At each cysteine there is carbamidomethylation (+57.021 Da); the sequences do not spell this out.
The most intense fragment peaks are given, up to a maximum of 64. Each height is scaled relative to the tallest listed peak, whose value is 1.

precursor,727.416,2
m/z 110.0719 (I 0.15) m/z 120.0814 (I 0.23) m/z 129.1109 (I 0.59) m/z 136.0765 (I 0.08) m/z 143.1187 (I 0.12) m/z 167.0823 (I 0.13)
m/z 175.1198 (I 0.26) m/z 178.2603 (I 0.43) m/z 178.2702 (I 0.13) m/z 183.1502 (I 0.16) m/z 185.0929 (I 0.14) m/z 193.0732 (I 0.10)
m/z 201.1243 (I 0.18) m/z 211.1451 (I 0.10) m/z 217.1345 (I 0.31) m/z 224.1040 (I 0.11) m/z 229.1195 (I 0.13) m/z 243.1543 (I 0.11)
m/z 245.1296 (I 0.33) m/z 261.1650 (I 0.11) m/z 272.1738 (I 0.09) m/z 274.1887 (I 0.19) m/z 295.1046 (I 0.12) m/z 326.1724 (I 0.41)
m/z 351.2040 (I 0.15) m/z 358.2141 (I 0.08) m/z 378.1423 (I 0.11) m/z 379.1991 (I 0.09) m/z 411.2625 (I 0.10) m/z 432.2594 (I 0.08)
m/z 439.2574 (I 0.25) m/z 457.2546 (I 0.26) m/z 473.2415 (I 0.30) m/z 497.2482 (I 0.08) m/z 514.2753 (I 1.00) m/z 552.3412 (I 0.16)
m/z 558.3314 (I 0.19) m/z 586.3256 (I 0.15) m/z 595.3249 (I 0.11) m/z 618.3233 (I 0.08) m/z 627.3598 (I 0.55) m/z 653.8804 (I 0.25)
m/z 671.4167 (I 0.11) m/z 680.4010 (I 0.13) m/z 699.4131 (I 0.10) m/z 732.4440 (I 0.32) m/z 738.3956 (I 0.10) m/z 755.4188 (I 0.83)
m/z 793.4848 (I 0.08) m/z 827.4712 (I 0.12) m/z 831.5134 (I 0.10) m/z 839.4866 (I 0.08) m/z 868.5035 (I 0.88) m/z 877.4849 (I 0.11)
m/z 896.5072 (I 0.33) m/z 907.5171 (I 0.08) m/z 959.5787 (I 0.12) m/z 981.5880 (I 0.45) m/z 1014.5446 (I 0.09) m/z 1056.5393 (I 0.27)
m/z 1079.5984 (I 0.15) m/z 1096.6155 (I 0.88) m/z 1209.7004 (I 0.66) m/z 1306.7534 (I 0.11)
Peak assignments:
- 175.1198: y1 +R
- 457.2546: y4 +PGQ
- 514.2753: y5 +G
- 627.3598: y6 +I
- 755.4188: y7 +Q
- 868.5035: y8 +L
- 981.5880: y9 +L
- 1096.6155: y10 +D
- 1209.7004: y11 +L
- 1306.7534: y12 +P
- 653.8804: y12^2
- 245.1296: b2 +FP
- 358.2141: b3 +L
- 473.2415: b4 +D
- 586.3256: b5 +L
- 699.4131: b6 +L
- 827.4712: b7 +Q
- 497.2482: y5-NH3
- 738.3956: y7-NH3
- 1079.5984: y10-NH3
- 217.1345: a2
- 558.3314: a5
- 671.4167: a6
- 183.1502: PL-CO internal
- 201.1243: LD-CO internal
- 211.1451: PL internal
- 229.1195: LD internal
- 326.1724: PLD internal
- 439.2574: PLDL internal
- 552.3412: PLDLL internal
- 680.4010: PLDLLQ internal
- 120.0814: immonium F
Top candidate: FPLDLLQIGPGQR 0.99
PTMs: none
Monoisotopic mass: 1452.8089 Da
Share of listed intensity explained: 67%
Cleavages seen: 10 of 12
Protein: Probable metallo-oxidoreductase protein (RHE_CH01496, Q2KA37)
Location: 255-267
Neutral mass: 1452.817 Da
Stretches of unproven order: P10-Q12

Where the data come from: The sample originates from Rhizobium etli CFN 42. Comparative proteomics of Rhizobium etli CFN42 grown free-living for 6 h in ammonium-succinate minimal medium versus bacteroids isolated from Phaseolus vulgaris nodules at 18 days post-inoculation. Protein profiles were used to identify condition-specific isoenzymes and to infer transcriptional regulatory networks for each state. Recorded for this sample: strain: CFN42; material: bacteroids from root nodules; setting: symbiosis with Phaseolus vulgaris; time: 18 days post-inoculation. Digestion: trypsin. Fragmentation by HCD; spectra measured on LTQ.